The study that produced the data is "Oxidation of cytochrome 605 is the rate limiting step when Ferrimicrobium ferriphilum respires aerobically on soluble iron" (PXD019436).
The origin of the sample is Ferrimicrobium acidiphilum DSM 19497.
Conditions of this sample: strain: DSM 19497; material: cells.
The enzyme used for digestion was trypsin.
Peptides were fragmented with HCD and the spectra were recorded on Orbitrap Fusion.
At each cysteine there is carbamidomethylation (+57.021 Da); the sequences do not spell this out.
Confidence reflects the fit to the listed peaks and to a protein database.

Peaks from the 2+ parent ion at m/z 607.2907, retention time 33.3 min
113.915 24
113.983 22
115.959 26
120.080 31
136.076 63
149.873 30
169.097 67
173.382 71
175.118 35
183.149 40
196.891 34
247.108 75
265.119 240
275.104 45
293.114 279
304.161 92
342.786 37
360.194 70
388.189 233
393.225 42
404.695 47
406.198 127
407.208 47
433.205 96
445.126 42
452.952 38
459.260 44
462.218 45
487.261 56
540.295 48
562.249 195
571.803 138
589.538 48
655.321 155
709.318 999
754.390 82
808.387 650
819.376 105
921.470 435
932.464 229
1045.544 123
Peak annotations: {"175.12": "y1 +R", "304.16": "y2 +Q(+0.98)", "433.21": "y3 +E", "562.25": "y4 +E", "709.32": "y5 +F", "808.39": "y6 +V", "404.70": "y6 2+", "921.47": "y7 +L", "293.11": "b2 +EY", "406.20": "b3 +L", "275.10": "b2-H2O", "388.19": "b3-H2O", "487.26": "b4-H2O", "265.12": "a2", "120.08": "imm. F", "136.08": "imm. Y"}
Peptide: EYLVFEEQ(+0.98)R
Match confidence: 0.99
Mods: deamidation on Q8 | Elemental formula: C55H80N12O19 | Precursor mass error: +0.5 ppm | Bond coverage: 7 of 8 | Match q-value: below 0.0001 | Protein: Long-chain-fatty-acid--CoA ligase (lcfB1, A0A0D8FUR8) | Residues whose order the peaks leave open: E1-Y2